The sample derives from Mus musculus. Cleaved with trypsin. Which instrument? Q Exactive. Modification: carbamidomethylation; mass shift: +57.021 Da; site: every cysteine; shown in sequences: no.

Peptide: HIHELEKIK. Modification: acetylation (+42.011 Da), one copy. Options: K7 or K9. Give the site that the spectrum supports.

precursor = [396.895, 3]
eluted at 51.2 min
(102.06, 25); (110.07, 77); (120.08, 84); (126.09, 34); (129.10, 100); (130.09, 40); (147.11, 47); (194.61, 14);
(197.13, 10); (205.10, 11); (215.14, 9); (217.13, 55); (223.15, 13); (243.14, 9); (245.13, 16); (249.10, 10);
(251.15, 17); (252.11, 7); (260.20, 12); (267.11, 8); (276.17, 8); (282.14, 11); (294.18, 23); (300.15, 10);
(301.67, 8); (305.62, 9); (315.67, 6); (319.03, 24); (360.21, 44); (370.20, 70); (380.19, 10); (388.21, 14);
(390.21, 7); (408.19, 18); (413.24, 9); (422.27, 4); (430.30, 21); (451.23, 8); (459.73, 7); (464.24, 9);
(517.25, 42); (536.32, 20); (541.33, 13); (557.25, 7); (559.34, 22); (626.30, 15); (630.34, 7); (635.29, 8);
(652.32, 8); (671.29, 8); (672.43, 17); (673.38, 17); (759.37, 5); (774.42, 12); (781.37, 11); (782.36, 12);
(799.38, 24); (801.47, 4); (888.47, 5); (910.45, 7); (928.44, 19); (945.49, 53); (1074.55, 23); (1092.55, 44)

The modification is assigned to K7: HIHELEK(+42.01)IK. There is a fit between y1 at 147.11 and y2 at 260.20 and K7, and none between y1 at 147.11 and y2 at 260.20 and K9.

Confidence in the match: 0.99
Fragment assignments: 147.11 = y1 +K, 260.20 = y2 +I, 430.30 = y3 +K(+42.01), 559.34 = y4 +E, 672.43 = y5 +L, 801.47 = y6 +E, 251.15 = b2 +HI, 388.21 = b3 +H, 194.61 = b3++, 517.25 = b4 +E, 630.34 = b5 +L, 315.67 = b5++, 759.37 = b6 +E, 380.19 = b6++, 129.10 = y1-H2O, 130.09 = y1-NH3, 541.33 = y4-H2O, 370.20 = b3-H2O, 223.15 = a2, 360.21 = a3, 413.24 = internal-LEK(+42.01), 102.06 = Imm-E, 110.07 = Imm-H, 126.09 = Imm-K(ac)-NH3